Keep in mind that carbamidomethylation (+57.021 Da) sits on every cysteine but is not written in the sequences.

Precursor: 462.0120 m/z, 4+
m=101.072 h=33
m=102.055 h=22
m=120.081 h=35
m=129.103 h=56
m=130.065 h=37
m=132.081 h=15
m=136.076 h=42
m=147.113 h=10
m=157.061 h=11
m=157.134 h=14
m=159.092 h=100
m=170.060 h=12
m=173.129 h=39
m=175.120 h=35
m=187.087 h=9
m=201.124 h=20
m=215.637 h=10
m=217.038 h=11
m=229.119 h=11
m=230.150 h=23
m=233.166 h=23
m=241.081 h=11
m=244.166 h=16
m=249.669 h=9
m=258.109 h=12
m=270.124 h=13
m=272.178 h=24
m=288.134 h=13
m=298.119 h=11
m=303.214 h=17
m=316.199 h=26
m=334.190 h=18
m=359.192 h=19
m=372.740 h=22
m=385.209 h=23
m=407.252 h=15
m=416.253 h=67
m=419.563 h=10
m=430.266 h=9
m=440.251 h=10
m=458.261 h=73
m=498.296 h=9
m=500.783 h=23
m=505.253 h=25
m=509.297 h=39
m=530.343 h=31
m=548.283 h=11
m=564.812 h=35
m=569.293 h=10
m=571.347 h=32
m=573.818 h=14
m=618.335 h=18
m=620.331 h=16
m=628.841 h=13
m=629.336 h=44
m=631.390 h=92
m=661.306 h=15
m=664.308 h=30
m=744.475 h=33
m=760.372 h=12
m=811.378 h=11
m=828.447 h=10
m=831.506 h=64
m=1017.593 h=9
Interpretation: TKEVIQEWSLTNIKR (confident, 99%)
PTMs: none
Monoisotopic mass: 1844.0156 Da
Share of listed intensity explained: 63%
Bonds covered: 12 of 14
Organism: Mus musculus
Annotated peaks: 159.092 -> imm(W), 631.390 -> y5, 458.261 -> b4, 416.253 -> y7^2+, 831.506 -> y7, 629.336 -> y10-NH3^2+, 173.129 -> int. SL-CO, 509.297 -> y8^2+, 175.120 -> y1, 564.812 -> y9-H2O^2+, 101.072 -> imm(Q), 744.475 -> y6, 571.347 -> b5, 530.343 -> y4, 316.199 -> y5^2+, 500.783 -> y8-NH3^2+, 230.150 -> b2, 372.740 -> y6^2+, 102.055 -> imm(E), 201.124 -> int. SL, 359.192 -> b3, 303.214 -> y2, 407.252 -> y7-H2O^2+, 573.818 -> y9^2+, 628.841 -> y10-H2O^2+, 258.109 -> int. QE, 229.119 -> int. EV, 440.251 -> b4-H2O, 828.447 -> b7, 1017.593 -> y8, 430.266 -> a4

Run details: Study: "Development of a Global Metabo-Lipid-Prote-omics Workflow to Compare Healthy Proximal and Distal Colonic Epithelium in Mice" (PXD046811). Sample origin: Mus musculus. Sample details: genotype: wild type; health: healthy. Cleaved with trypsin. Data were collected with HCD fragmentation on Q Exactive HF-X.